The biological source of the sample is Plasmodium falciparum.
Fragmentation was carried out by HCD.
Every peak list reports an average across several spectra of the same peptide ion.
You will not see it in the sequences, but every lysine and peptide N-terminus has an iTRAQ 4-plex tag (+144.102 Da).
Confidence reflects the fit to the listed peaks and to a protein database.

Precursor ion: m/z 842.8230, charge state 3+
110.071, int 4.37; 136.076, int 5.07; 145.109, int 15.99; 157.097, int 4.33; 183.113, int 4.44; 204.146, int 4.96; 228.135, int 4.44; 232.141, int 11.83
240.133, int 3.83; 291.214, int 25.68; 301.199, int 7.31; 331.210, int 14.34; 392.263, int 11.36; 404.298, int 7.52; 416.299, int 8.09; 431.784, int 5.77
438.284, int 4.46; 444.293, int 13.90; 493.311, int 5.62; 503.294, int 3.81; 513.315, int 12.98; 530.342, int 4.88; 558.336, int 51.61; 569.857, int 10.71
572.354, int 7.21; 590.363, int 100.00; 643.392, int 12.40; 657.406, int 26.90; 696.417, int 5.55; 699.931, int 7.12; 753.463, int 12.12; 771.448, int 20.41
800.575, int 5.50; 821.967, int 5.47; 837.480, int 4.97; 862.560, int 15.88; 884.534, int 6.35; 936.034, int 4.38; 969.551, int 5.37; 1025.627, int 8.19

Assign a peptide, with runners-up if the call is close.
SVLNVNIEDIFLYKPTTK (0.99)

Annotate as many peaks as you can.
y4 at 590.363, b4 at 558.336, b5 at 657.406, y1 at 291.214, b6 at 771.448, intact tag at 145.109, y5 at 862.560, b2 at 331.210, b3 at 444.293, y6++ at 513.315, y8++ at 643.392, b1 at 232.141, y2 at 392.263, y7++ at 569.857, y6 at 1025.627, a3 at 416.299, y4-H2O at 572.354, y9++ at 699.931, b7 at 884.534, y5++ at 431.784, y3 at 493.311, int. FLYK at 696.417, y11++ at 821.967, immonium Y at 136.076, a1 at 204.146, a4 at 530.342, int. LN at 228.135